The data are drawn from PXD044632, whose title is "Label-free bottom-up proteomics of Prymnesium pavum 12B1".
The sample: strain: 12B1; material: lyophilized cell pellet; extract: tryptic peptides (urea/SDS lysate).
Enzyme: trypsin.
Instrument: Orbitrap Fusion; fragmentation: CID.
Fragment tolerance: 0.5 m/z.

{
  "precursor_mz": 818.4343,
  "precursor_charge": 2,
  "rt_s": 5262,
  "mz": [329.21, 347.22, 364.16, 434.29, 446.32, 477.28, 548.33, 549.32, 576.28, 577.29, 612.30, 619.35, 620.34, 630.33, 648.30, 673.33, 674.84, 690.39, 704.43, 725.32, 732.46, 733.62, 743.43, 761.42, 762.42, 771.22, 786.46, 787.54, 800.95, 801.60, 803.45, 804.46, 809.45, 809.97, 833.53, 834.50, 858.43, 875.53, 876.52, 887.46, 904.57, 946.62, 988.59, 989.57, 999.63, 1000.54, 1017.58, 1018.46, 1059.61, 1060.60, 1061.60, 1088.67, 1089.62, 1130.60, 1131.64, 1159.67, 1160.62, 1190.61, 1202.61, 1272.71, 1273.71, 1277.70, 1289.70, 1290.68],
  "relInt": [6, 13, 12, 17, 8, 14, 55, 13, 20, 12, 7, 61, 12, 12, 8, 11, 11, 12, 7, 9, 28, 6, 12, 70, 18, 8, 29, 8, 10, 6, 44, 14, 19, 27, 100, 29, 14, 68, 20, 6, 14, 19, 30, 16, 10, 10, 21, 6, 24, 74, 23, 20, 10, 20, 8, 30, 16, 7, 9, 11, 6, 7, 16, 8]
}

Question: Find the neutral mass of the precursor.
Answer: It is 1634.854 Da, since (m/z − 1.00728) × 2 gives that value.

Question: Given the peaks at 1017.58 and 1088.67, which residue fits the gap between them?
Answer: The peaks are 71.09 apart, matching alanine (A) with residue mass 71.04.

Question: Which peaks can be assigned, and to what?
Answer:
434.29 y4
548.33 y5 +N
619.35 y6 +A
732.46 y7 +L
833.53 y8 +T
946.62 y9 +I
1060.60 y10 +N
1159.67 y11 +V
1272.71 y12 +I
364.16 b3 +YAE
477.28 b4 +I
576.28 b5 +V
690.39 b6 +N
803.45 b7 +I
904.57 b8 +T
1017.58 b9 +L
1088.67 b10 +A
1202.61 b11 +N
673.33 b6-17
786.46 b7-17
887.46 b8-17
999.63 b9-18
809.45 p-18^2
549.32 y5 iso1
620.34 y6 iso1
733.62 y7 iso1
787.54 b7-17 iso1
804.46 b7 iso1
834.50 y8 iso1
1018.46 b9 iso1
1061.60 y10 iso1
1089.62 b10 iso1
1160.62 y11 iso1
1273.71 y12 iso1

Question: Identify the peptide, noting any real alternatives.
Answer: YAEIVNITLANGTTR (confidence 99%)

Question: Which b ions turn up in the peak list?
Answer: b3, b4, b5, b6, b7, b8, b9, b10 and b11.

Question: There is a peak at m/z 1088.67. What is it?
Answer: That's b10 at m/z 1088.67, in other words the first 10 residues (YAEIVNITLA), charge 1+.

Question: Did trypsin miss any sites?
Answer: None present.

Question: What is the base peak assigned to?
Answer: At m/z 833.53: y8, corresponding to the last 8 residues (TLANGTTR), charge 1+.